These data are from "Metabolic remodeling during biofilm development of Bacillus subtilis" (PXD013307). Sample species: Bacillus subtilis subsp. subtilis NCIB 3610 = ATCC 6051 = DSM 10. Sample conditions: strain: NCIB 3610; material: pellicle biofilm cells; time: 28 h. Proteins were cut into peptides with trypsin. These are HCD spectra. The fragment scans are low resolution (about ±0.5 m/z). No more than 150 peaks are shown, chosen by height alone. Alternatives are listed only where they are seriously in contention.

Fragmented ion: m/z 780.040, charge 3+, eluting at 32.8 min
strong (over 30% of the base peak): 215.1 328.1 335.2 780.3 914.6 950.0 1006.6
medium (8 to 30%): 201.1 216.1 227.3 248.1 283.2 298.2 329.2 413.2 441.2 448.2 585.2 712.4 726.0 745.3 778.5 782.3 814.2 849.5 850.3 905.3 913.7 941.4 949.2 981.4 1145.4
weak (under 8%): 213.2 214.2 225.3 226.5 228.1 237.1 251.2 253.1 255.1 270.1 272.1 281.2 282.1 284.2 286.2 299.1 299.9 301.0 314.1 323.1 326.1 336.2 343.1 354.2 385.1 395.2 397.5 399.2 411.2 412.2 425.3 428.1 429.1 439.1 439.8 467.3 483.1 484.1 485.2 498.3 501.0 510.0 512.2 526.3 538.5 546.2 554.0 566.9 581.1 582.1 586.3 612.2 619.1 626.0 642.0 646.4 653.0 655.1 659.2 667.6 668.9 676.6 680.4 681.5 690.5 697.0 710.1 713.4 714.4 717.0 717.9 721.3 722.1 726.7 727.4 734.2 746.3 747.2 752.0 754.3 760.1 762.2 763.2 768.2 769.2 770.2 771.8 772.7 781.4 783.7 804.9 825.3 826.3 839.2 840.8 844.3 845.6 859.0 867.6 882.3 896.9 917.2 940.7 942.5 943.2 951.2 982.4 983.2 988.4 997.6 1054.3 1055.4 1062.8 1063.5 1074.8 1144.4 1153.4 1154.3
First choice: DVLLAEAANC(+57.02)HYHVC(+57.02)HISTK, 0.99
Modified residues: carbamidomethylation on C10 and carbamidomethylation on C15
Chemical formula: C100H156N30O31S2
Calculated monoisotopic mass: 2337.0994 Da
Cleavages seen: 13 of 19
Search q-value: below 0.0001
Species: Bacillus subtilis
Residues the ladder does not order: D1-V2, A8-Y12, T19-K20
Annotation: 215.1 (b2), 328.1 (b3), 335.2 (y3), 849.5 (y14++), 814.2 (y13++), 448.2 (y4), 745.3 (y6), 981.4 (y8), 441.2 (b4), 913.7 (y15++), 712.4 (b7 or y11-H2O++), 248.1 (y2), 413.2 (a4), 585.2 (y5), 844.3 (y7), 746.3 (y6 isotope), 512.2 (b5), 982.4 (y8 isotope), 586.3 (y5 isotope)